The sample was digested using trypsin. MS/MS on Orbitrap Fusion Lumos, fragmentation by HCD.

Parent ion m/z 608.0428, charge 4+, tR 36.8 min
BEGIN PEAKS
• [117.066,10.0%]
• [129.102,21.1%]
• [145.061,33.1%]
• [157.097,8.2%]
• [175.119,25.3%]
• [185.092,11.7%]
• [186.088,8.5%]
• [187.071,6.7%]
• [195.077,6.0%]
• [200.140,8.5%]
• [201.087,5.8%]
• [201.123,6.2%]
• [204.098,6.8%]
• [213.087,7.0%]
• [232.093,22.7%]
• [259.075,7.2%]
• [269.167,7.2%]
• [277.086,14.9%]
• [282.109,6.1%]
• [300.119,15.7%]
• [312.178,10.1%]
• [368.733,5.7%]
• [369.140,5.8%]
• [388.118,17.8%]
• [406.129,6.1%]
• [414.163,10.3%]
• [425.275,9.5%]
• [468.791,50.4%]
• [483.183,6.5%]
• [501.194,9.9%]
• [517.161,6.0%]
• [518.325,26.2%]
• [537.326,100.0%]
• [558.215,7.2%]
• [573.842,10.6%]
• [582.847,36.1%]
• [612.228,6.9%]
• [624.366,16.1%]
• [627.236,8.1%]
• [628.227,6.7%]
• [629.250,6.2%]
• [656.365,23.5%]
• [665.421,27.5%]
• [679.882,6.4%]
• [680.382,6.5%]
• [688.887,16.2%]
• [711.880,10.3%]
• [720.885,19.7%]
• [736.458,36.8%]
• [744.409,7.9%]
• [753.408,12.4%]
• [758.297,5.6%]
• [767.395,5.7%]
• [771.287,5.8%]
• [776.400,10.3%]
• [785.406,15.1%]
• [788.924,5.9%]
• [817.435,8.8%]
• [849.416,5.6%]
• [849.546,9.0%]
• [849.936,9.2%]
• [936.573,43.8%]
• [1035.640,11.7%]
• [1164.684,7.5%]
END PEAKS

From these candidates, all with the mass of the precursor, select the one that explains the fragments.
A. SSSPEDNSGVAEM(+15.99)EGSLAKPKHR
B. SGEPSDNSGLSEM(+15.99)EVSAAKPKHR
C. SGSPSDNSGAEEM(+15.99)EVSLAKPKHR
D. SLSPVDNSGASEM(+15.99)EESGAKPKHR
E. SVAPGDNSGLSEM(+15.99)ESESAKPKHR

C, i.e. SGSPSDNSGAEEM(+15.99)EVSLAKPKHR. Tally of matched b and y ions: 11 for A, 8 for B, 20 for C, 8 for D and 7 for E.

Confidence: high, 99%
Ions assigned: 117.066 is a2, 145.061 is b2, 157.097 is SP-28 internal, 175.119 is y1, 185.092 is SP internal, 200.140 is AK internal, 201.087 is AE internal, 201.123 is SL internal, 204.098 is a3, 232.093 is b3, 259.075 is EM(+15.99)-18 internal, 269.167 is y4(2+), 277.086 is EM(+15.99) internal, 282.109 is PSD-18 internal, 300.119 is PSD internal, 312.178 is y2, 368.733 is y6(2+), 388.118 is EEM(+15.99)-18 internal, 406.129 is EEM(+15.99) internal, 414.163 is PSDN internal, 425.275 is y7(2+), 468.791 is y8(2+), 501.194 is PSDNS internal, 518.325 is y9(2+), 537.326 is y4, 558.215 is PSDNSG internal, 573.842 is y10-18(2+), 582.847 is y10(2+), 624.366 is y11-64(2+), 627.236 is b7-18, 628.227 is b7-17, 656.365 is y11(2+), 665.421 is y5, 688.887 is y12-64(2+), 711.880 is y12-18(2+), 720.885 is y12(2+), 736.458 is y6, 753.408 is y13-64(2+), 771.287 is b9-18, 776.400 is y13-18(2+), 785.406 is y13(2+), 849.546 is y7, 936.573 is y8, 1035.640 is y9, 1164.684 is y10